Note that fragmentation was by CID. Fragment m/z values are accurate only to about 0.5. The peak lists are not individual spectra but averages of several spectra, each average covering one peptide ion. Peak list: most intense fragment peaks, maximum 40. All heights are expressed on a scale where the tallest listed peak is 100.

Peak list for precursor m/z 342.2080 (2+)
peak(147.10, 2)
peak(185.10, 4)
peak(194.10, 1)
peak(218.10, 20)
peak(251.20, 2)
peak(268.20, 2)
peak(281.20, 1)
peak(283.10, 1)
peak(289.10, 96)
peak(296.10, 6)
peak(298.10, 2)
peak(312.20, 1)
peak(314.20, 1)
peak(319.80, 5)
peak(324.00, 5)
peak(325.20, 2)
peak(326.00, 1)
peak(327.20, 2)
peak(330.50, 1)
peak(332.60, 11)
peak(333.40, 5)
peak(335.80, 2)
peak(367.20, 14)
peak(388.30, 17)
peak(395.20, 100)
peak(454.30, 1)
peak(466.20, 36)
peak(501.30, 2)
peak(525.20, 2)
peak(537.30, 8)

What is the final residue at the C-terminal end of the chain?
K (lysine).

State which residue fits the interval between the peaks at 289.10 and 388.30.
The distance between the peaks is 99.20, which fits the residue mass of valine (V), 99.07.

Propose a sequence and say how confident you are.
E[Glu->pyro-Glu]AIVAAK
Match confidence: 99%

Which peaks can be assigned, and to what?
147.10 y1 | 218.10 y2 | 289.10 y3 | 296.10 b3 | 367.20 a4 | 388.30 y4 | 395.20 b4 | 466.20 b5 | 537.30 b6